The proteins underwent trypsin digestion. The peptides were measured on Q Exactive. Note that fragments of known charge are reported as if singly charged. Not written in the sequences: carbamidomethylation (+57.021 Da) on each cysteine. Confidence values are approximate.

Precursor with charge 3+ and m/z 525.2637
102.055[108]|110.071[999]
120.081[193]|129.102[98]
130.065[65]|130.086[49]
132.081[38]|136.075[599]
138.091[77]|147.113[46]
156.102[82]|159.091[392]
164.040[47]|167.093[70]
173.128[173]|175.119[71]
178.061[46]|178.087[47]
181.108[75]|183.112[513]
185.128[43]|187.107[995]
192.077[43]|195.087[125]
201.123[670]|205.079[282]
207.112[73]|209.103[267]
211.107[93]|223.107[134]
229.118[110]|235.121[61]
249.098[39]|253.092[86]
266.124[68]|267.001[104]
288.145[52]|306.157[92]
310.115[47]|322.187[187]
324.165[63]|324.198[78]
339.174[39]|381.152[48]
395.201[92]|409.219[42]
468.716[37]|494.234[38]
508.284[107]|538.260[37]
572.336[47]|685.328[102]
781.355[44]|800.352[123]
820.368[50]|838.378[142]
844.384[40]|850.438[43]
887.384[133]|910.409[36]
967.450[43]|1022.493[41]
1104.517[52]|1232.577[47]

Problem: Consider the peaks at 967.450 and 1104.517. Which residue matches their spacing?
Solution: Between the peaks lies a gap of 137.067, matching histidine (H), for which the residue mass is 137.059.

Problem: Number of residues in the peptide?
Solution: 15 residues long.

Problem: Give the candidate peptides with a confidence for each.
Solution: EVLAGHDGTWIAHPA
Confidence in the match: near certain, 99%

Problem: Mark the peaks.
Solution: 187.107 is y2 | 324.165 is y3 | 395.201 is y4 | 508.284 is y5 | 967.450 is y9 | 1104.517 is y10 | 1232.577 is y12 | 229.118 is b2 | 306.157 is y3-H2O | 211.107 is b2-H2O | 685.328 is b13-H2O++ | 102.055 is a1 | 201.123 is a2 | 167.093 is int GH-CO | 181.108 is int AH-CO | 185.128 is int LA | 195.087 is int GH | 209.103 is int AH | 253.092 is int HD | 266.124 is int AGH | 310.115 is int GHD | 322.187 is int IAH | 381.152 is int AGHD | 110.071 is imm. H | 159.091 is imm. W

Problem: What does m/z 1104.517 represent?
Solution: What appears at m/z 1104.517 is y10, namely the last 10 residues (HDGTWIAHPA), charge 1+.

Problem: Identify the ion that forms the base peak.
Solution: m/z: 110.071 | Ion: imm. H | Description: the immonium ion of histidine

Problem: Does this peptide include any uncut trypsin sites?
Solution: The peptide contains none.